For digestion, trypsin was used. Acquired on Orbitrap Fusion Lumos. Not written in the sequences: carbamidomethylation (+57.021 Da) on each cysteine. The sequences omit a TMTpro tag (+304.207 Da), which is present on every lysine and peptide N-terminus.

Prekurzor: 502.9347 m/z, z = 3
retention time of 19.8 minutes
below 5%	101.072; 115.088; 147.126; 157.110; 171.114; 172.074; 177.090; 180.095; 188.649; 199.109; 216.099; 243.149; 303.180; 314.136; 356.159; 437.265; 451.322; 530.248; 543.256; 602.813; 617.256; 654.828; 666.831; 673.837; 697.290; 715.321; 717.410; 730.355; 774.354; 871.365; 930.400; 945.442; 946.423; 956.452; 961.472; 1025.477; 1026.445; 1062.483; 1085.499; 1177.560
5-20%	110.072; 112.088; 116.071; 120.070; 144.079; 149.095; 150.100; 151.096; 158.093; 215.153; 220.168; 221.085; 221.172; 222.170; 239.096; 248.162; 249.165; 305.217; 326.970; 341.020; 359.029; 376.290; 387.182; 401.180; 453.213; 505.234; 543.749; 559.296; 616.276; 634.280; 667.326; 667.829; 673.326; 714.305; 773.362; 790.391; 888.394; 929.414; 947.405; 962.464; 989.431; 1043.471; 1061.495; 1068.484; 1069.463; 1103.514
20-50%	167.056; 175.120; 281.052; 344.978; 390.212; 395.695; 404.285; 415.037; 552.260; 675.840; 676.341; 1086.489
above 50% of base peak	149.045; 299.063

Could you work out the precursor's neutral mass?
A neutral mass of 1505.782 Da follows from (m/z − 1.00728) × 3.

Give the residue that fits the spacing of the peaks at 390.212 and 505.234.
Here the gap is 115.022, a match for aspartate (D) with its residue mass of 115.027.

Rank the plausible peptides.
VPTDREDSQR - 0.99

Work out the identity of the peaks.
mz,ion
101.072,imm Q
112.088,imm R-17
157.110,y1-18
158.093,y1-17
175.120,y1
303.180,y2
305.217,tag ion
314.136,PTD internal
376.290,a1
387.182,y6-17^2
390.212,y3
395.695,y6^2
401.180,DRE internal
404.285,b1
437.265,b5^2
453.213,y7^2
505.234,y4
543.256,y9-18^2
543.749,y9-17^2
552.260,y9^2
559.296,b7^2
602.813,b8^2
616.276,y5-18
617.256,y5-17
634.280,y5
714.305,PTDRED internal
717.410,b4
773.362,y6-17
790.391,y6
888.394,y7-17
989.431,y8-17
1085.499,y9-18
1086.489,y9-17
1103.514,y9